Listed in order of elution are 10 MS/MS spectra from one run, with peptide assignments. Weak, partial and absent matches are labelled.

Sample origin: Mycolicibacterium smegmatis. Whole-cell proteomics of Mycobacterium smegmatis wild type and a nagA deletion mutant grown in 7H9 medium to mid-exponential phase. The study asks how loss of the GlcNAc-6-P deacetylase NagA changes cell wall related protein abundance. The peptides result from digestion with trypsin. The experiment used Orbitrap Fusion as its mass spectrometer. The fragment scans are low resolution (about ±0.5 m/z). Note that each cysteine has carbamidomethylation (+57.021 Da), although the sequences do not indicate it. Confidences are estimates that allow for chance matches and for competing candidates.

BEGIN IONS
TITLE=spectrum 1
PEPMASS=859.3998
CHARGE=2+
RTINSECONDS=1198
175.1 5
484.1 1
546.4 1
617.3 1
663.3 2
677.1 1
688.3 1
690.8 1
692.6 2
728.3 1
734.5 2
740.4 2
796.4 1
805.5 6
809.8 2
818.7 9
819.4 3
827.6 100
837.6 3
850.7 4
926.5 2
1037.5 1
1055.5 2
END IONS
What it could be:
- [Acetyl]-TTM[Oxidation]RDETHAAGSQVR [probable, 90%]
Share of listed intensity explained: 8%
Fragment annotation:
y(1) 175.1
y(6) 617.3
b(5) 663.3
parent-H2O++ 850.7
y(10)-H2O 1037.5

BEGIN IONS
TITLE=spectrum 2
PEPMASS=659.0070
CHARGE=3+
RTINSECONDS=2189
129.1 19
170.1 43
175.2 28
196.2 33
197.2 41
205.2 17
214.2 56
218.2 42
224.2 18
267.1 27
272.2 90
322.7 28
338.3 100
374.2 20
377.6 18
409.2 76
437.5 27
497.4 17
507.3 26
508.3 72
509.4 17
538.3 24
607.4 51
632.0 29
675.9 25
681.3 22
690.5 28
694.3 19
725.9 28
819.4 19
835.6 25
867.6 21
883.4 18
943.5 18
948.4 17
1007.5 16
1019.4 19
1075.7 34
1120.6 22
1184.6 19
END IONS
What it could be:
- QLLAVHETAEEM[Oxidation]VVHPR [confident, 99%]
Share of listed intensity explained: 50%
Fragment annotation:
y(1) 175.2
y(3)++ 205.2
a(2) 214.2
b(2)-H2O 224.2
y(2) 272.2
y(8)+++ or b(3)-NH3 338.3
y(3) 409.2
y(4) 508.3
y(4) iso1 509.4
y(5) 607.4
b(12)-H2O++ 675.9
y(12)++ 725.9
y(15)++ 867.6
y(7) 883.4
y(10) 1184.6

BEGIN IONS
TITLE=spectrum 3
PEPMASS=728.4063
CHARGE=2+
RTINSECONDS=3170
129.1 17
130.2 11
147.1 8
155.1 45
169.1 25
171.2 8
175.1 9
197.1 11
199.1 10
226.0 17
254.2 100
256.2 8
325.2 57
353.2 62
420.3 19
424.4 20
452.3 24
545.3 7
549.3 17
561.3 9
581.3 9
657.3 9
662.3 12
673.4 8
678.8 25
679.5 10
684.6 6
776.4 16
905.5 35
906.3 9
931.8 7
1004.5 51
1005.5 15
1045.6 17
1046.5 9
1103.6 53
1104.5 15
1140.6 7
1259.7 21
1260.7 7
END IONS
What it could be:
- VPGVVVENIETTAK [confident, 99%]
Share of listed intensity explained: 75%
Fragment annotation:
y(1)-H2O 129.1
y(1) 147.1
a(2) 169.1
b(2) 197.1
b(3) 254.2
a(4) 325.2
b(4) 353.2
y(4) 420.3
a(5) 424.4
b(5) 452.3
y(5) 549.3
y(6) 662.3
y(13)++ 678.8
y(7) 776.4
y(8) 905.5
y(8) iso1 906.3
y(9) 1004.5
y(9) iso1 1005.5
y(10) 1103.6
y(10) iso1 1104.5
y(12) 1259.7
y(12) iso1 1260.7

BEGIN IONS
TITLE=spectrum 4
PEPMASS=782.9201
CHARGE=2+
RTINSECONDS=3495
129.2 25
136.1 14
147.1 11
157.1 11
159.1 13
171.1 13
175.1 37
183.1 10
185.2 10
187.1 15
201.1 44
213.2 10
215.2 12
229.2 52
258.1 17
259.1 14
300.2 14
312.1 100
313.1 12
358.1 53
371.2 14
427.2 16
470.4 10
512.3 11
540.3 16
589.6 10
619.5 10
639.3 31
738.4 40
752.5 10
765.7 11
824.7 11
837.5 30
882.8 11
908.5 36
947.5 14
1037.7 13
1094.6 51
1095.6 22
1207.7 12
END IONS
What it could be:
- VEELGEAVVVIDHR [confident, 99%]
Share of listed intensity explained: 63%
Fragment annotation:
y(1)-H2O 157.1
y(1) 175.1
a(2) 201.1
b(2) 229.2
y(2) 312.1
b(3) 358.1
y(3) 427.2
y(4) 540.3
y(5) 639.3
y(6) 738.4
y(7) 837.5
y(8) 908.5
y(10) 1094.6
y(10) iso1 1095.6
y(11) 1207.7

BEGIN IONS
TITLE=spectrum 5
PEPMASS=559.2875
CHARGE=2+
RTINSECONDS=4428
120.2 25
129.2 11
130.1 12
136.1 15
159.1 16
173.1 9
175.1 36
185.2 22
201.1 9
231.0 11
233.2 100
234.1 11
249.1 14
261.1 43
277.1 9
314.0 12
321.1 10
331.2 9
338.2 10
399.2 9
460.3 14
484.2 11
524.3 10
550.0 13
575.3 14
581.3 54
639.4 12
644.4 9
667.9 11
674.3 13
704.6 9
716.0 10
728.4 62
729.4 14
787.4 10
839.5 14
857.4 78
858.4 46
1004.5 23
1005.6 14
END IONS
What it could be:
- LFEFGSVYR [confident, 99%]
Share of listed intensity explained: 65%
Fragment annotation:
immonium F 120.2
immonium Y 136.1
y(1) 175.1
a(2) 233.2
b(2) 261.1
y(2)-NH3 321.1
y(2) 338.2
y(4) 524.3
y(5) 581.3
y(6) 728.4
y(6) iso1 729.4
y(7) 857.4
y(7) iso1 858.4
y(8) 1004.5
y(8) iso1 1005.6

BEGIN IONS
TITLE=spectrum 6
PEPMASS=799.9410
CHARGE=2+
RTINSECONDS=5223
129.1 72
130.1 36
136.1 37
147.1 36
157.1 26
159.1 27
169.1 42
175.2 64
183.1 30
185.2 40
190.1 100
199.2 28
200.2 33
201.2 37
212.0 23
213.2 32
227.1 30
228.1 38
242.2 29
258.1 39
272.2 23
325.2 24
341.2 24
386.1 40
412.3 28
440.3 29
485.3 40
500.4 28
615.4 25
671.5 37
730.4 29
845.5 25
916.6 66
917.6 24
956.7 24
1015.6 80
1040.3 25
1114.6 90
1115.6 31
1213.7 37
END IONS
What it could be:
- SGLQVVVADDDVLLR [confident, 99%]
Share of listed intensity explained: 44%
Fragment annotation:
y(1)-H2O 157.1
y(1) 175.2
b(3) 258.1
b(4) 386.1
b(5) 485.3
y(4) 500.4
y(5) 615.4
y(12)++ 671.5
y(6) 730.4
y(7) 845.5
y(8) 916.6
y(8) iso1 917.6
y(9) 1015.6
y(10) 1114.6
y(10) iso1 1115.6
y(11) 1213.7

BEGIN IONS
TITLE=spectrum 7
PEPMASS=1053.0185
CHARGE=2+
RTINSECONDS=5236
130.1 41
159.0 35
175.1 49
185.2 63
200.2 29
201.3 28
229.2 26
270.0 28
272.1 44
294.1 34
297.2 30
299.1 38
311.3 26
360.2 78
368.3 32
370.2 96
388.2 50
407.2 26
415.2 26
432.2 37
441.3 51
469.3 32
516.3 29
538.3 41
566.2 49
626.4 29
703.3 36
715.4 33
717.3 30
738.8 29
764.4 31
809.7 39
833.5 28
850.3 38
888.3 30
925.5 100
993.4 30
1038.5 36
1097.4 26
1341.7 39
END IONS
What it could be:
- ATNTVNYSSELPLAQGVHFG [probable, 90%]
Share of listed intensity explained: 42%
Fragment annotation:
b(3)-NH3 270.0
y(3) 360.2
b(4)-H2O 370.2
b(4) 388.2
y(4)-H2O 441.3
b(5)-H2O 469.3
y(5) 516.3
y(6)-H2O 626.4
y(7) 715.4
b(7) 764.4
b(8)-H2O 833.5
y(9) 925.5
y(10) 1038.5
y(13) 1341.7

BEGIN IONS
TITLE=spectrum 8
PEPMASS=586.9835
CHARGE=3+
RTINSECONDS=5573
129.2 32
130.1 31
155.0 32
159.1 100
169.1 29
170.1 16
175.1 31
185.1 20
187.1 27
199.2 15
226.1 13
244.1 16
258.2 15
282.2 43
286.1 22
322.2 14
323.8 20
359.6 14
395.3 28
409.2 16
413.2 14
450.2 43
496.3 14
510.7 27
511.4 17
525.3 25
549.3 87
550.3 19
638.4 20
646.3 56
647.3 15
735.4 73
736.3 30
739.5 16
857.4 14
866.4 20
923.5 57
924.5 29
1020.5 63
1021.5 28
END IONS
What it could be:
- DKPALLTPGMWVQFR [confident, 99%]
Share of listed intensity explained: 64%
Fragment annotation:
immonium W 159.1
y(1) 175.1
b(2)-H2O 226.1
b(2) 244.1
y(2) 322.2
y(3) 450.2
y(8)++ 510.7
b(5) 525.3
y(4) 549.3
y(4) iso1 550.3
b(6) 638.4
b(12)-H2O++ 646.3
y(5) 735.4
y(5) iso1 736.3
b(7) 739.5
y(6) 866.4
y(7) 923.5
y(7) iso1 924.5
y(8) 1020.5
y(8) iso1 1021.5

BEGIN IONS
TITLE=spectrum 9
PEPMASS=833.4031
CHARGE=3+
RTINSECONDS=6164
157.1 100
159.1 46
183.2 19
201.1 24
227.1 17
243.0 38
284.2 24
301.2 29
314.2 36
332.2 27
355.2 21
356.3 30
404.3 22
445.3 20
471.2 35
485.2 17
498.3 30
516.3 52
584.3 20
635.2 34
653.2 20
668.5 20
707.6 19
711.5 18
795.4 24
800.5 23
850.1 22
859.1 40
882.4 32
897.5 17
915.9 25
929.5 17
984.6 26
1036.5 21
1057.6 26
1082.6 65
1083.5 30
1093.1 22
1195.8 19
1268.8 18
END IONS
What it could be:
- LSEDLPADVDVASAAFWAAEAGHR [possible, 60%]
Fragment annotation:
y(1)-H2O 157.1
immonium W 159.1
b(2)-H2O 183.2
b(2) 201.1
y(7)++ 356.3
b(4) 445.3
y(7) 711.5
y(8) 897.5

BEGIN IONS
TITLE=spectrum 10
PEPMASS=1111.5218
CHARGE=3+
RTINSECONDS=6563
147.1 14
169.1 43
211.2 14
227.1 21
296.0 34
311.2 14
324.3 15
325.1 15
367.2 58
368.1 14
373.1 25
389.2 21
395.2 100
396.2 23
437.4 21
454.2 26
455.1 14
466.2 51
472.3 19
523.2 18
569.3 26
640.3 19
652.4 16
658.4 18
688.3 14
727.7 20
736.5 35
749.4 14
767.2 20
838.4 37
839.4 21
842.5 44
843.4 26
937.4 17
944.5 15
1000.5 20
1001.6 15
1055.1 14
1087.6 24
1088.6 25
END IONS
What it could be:
- QSPVAGEDAVDAMLSTMSAPESASGTPEQVIEK [probable, 90%]
Share of listed intensity explained: 53%
Fragment annotation:
y(1) 147.1
y(6)++ 373.1
y(3) 389.2
b(4)-NH3 395.2
b(4)-NH3 iso1 396.2
b(5)-NH3 466.2
y(8)++ 472.3
b(6)-NH3 523.2
b(7)-NH3 652.4
y(14)++ or b(15)++ 736.5
b(9)-NH3 838.4
b(9)-NH3 iso1 839.4
y(7) 842.5
y(7) iso1 843.4
b(10)-NH3 937.4
y(9) 1000.5
y(9) iso1 1001.6
y(10) 1087.6